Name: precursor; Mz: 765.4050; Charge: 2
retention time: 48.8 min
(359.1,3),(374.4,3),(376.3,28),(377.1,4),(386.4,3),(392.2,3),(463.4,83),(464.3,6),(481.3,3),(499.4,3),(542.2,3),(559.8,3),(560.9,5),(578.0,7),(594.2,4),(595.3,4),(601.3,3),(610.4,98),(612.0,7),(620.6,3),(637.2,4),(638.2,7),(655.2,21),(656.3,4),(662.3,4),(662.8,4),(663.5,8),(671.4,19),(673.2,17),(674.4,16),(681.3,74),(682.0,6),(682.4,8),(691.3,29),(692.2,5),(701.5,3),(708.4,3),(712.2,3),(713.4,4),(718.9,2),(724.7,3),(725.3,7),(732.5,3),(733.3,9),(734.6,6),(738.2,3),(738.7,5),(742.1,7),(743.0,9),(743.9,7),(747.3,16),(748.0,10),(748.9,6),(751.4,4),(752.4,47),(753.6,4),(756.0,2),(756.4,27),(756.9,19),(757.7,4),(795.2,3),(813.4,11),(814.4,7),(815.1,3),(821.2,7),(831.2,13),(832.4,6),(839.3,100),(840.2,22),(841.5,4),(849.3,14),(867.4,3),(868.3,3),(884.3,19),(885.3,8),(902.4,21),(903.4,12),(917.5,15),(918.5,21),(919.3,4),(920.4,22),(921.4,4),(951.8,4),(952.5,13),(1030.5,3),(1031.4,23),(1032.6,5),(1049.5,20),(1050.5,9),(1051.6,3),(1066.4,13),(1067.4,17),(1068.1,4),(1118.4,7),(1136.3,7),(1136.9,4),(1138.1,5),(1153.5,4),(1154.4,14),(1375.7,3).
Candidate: STTSSNLSAAFSK[TMT6plex] - very high, 99%
Molecular formula: C62[13C]4H109N16[15N]O24; Monoisotopic mass: 1528.7936 Da; Precursor error: +1.2 ppm; Bonds covered: 9 of 12; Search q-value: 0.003; Measured neutral mass: 1528.795 Da; Residues whose order the peaks leave open: S1-T2, T3-S5
Annotated peaks:
839.3,y6
610.4,y3
463.4,y2
681.3,y4
752.4,y5
691.3,b7
376.3,y1
756.4,parent-H2O++
840.2,y6 M+1
920.4,b10
902.4,b10-H2O
1049.5,b11-H2O or y8-NH3
671.4,y11++
1067.4,b11
673.2,b7-H2O
849.3,b9
1154.4,b12
831.2,b9-H2O
1066.4,y8
952.5,y7
692.2,b7 M+1
921.4,b10 M+1
753.6,y5 M+1

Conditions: The biological material was derived from Paulinella chromatophora. Recorded for this sample: material: cells; channels: 10 differential centrifugation fractions plus whole cell lysate. Protease used: trypsin. Fragmentation: CID; instrument: Orbitrap Fusion Lumos. Fragment masses are of low resolution, good to about 0.5 m/z.